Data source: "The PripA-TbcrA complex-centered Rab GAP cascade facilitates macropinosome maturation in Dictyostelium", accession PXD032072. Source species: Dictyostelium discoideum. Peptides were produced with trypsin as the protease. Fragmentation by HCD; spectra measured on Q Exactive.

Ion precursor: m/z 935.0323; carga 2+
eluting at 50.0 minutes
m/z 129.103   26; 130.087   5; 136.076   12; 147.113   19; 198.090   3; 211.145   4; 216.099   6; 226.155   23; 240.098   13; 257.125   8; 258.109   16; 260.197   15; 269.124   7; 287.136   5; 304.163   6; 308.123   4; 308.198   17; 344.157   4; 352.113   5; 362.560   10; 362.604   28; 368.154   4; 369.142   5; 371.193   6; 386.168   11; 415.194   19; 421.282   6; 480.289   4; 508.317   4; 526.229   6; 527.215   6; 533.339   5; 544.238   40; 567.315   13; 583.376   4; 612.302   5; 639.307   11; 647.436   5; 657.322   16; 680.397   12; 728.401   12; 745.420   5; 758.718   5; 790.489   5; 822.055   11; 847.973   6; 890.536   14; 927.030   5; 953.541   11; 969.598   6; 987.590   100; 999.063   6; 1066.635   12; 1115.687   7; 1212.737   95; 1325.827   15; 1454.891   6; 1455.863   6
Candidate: ASQQELPKPPILSGYLK
How sure: 0.99
Modifications: none
Calculated monoisotopic mass: 1868.0407 Da
Error: +5.0 ppm
Matched intensity: 77%
Bond coverage: 11 of 16
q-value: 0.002
From protein: PH domain-containing protein DDB_G0275795 (DDB_G0275795, Q1ZXL0)
Protein's organism: Dictyostelium discoideum
Residues the ladder does not order: A1-Q3, P10-I11, S13-Y15
Explained peaks: 147.113 is y1, 260.197 is y2, 567.315 is y5, 680.397 is y6, 890.536 is y8, 987.590 is y9, 1115.687 is y10, 1212.737 is y11, 1325.827 is y12, 287.136 is b3, 415.194 is b4, 544.238 is b5, 657.322 is b6, 129.103 is y1-H2O, 130.087 is y1-NH3, 269.124 is b3-H2O, 526.229 is b5-H2O, 527.215 is b5-NH3, 639.307 is b6-H2O, 198.090 is int(SQ-H2O), 211.145 is int(LP), 216.099 is int(SQ), 226.155 is int(PK), 240.098 is int(QE-H2O), 257.125 is int(QQ), 258.109 is int(QE), 308.123 is int(SGY), 308.198 is int(PPI), 344.157 is int(SQQ), 368.154 is int(QQE-H2O), 371.193 is int(QEL), 386.168 is int(QQE), 421.282 is int(PPIL), 508.317 is int(PPILS), 136.076 is imm Y